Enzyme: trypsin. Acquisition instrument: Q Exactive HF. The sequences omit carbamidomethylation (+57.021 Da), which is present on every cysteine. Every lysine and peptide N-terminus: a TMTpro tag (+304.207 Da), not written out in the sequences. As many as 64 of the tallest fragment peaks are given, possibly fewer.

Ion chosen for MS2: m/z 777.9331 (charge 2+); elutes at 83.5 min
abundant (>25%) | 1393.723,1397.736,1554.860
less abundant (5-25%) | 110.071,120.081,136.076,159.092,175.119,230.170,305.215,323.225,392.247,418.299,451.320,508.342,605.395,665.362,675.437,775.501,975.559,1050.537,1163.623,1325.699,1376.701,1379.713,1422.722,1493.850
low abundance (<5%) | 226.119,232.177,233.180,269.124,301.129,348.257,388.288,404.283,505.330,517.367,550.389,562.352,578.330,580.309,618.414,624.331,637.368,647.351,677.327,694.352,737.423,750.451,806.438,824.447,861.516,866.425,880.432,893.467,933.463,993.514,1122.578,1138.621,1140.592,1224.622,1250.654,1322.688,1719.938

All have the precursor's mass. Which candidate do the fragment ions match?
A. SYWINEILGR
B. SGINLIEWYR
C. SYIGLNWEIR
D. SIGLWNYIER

Option D.

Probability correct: 99%
Explained peaks: parent 1554.860; y1 175.119; b4 675.437; immonium Y 136.076; y8 1050.537; immonium W 159.092; b6 975.559; cleaved tag 305.215; b1 392.247; y9 1163.623; b3 562.352; b7 1138.621; b5 861.516; y6 880.432; b2 505.330; y5 694.352; y5-NH3 677.327; y4 580.309; y7 993.514